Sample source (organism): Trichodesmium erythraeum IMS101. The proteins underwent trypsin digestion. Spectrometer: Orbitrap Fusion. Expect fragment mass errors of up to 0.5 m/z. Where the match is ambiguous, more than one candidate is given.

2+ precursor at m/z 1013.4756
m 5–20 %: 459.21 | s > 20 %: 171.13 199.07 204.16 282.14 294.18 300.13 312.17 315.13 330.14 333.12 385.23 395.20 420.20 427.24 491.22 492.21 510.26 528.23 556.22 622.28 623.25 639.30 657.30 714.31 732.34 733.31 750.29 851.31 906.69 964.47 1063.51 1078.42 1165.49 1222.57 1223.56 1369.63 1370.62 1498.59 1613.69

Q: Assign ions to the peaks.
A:
- 204.16: y2
- 333.12: y3
- 420.20: y4
- 491.22: y5
- 622.28: y6
- 750.29: y7
- 851.31: y8
- 964.47: y9
- 1078.42: y10
- 1165.49: y11
- 1222.57: y12
- 1369.63: y13
- 1498.59: y14
- 1613.69: y15
- 199.07: b2
- 300.13: b3
- 528.23: b5
- 657.30: b6
- 315.13: y3-H2O
- 732.34: y7-H2O
- 733.31: y7-NH3
- 282.14: b3-H2O
- 395.20: b4-H2O
- 510.26: b5-H2O
- 639.30: b6-H2O
- 171.13: a2
- 385.23: a4
- 492.21: y5 M+1
- 623.25: y6 M+1
- 1223.56: y12 M+1
- 1370.62: y13 M+1

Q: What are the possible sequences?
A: TPTLDEFGSNLTQMASEGK (prob. 99%)

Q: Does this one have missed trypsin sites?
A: Missed sites: 0.